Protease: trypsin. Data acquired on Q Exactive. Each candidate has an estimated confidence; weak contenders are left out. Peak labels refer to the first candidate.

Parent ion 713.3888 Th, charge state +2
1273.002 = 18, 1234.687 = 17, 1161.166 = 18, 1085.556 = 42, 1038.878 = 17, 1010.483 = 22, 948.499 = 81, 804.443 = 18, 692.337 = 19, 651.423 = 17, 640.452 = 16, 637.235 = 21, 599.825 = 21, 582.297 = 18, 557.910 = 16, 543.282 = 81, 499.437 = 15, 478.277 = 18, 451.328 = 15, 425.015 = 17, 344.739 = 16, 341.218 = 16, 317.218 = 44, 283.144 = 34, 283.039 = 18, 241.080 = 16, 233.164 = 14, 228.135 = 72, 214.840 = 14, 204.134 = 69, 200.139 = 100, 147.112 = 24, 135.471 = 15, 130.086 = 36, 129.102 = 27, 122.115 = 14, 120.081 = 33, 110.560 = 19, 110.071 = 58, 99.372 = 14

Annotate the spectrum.
147.112 y1 +K | 204.134 y2 +G | 317.218 y3 +L | 804.443 y8 | 948.499 y10 +GS | 1085.556 y11 +H | 543.282 y11++ | 599.825 y12++ +L | 228.135 b2 +NI | 341.218 b3 +L | 478.277 b4 +H | 1010.483 b10 | 129.102 y1-H2O | 130.086 y1-NH3 | 200.139 a2 | 110.071 Imm-H

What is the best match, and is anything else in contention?
- NILHGSTAESVLGK (confidence 99%)